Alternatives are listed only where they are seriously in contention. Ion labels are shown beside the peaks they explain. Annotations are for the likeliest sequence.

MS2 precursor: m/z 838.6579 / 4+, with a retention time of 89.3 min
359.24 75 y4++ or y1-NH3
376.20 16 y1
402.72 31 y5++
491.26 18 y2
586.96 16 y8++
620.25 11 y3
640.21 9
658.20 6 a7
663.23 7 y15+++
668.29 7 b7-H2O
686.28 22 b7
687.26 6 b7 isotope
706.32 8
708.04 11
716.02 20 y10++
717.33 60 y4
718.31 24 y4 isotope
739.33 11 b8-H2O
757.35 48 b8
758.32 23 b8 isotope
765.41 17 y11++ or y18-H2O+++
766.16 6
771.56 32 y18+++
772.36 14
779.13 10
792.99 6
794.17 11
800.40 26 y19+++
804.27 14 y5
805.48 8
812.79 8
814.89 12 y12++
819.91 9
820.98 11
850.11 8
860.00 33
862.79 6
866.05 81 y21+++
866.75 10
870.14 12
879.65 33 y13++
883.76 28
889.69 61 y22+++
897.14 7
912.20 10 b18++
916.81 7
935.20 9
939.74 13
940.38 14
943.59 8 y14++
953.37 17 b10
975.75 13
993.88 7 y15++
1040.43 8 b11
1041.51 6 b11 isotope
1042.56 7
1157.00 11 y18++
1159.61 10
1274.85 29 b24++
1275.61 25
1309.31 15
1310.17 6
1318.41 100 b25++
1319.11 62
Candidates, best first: {"VSAEAEVAPVSPEVTQEVVEEHC[Carbamidomethyl]ASPEDK[TMT6plex]": "very strong, 99%"}
PTMs: carbamidomethylation on C23 and a TMT 6/10/11-plex tag on K29; Molecular formula: C139[13C]4H228N35[15N]O54S; Matched intensity: 69%; Bond coverage: 16 of 28; Source protein: Microtubule-associated protein 1B (MAP1B, P46821); Residues: 1288-1316; Observed mass: 3350.602 Da; Residues the ladder does not order: V1-V7, P9-V10, P12-V14, H22-A24

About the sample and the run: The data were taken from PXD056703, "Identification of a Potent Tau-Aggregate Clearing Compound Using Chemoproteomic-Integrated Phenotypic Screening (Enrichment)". This sample is of Homo sapiens origin. Sample details: strain: SH-SY5Y; material: cell lysate; extract: streptavidin enrichment of probe-labelled proteins. Digested with trypsin. The instrument was Orbitrap Fusion Lumos, and the fragmentation method was CID. Expect fragment mass errors of up to 0.5 m/z.